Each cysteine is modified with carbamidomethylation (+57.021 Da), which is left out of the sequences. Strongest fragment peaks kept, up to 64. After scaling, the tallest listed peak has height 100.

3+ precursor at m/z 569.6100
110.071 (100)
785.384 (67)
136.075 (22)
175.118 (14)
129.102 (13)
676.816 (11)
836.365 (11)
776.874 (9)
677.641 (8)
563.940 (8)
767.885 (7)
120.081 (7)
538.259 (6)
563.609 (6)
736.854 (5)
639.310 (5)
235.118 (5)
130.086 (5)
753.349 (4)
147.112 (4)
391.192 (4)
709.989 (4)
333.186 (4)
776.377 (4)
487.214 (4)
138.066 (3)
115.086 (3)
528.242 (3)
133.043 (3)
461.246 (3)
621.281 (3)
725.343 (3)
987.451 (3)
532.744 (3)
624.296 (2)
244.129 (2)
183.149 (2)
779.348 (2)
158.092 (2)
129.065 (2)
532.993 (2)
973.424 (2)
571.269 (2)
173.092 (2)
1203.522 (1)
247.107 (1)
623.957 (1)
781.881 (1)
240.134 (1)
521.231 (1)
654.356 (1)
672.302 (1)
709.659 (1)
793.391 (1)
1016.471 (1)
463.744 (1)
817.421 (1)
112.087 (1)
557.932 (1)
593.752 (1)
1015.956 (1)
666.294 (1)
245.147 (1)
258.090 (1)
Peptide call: HPLRSEAYNTFSER
Conf.: highly likely, 90%
Alternative assignments: none
Chemical formula: C74H111N23O24; Theoretical neutral mass: 1705.8172 Da; Protein: Coagulation factor V (F5, P12259); Position in protein: 1049-1062; Taxon: Homo sapiens; Precursor neutral mass: 1705.808 Da
Assigned peaks:
110.071	imm. H
112.087	imm. R-NH3
120.081	imm. F
136.075	imm. Y
158.092	y1-NH3
175.118	y1
235.118	b2
391.192	y3
521.231	y4-NH3
538.259	y4
563.609	prec-H2O^3+
563.940	prec-NH3^3+
593.752	y10-NH3^2+
639.310	y5
654.356	PLRSEA internal
736.854	y12^2+
753.349	y6
776.377	y13-H2O^2+
776.874	y13-NH3^2+
785.384	y13^2+
987.451	y8
1203.522	y10

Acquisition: The sample material stems from Homo sapiens. Recorded for this sample: material: urine; clinical group: healthy; extract: protein fraction (ultrafiltration retentate, digested); fraction: fraction 7-9; method: LC-MS/MS, Q Exactive. Fragmentation type: HCD.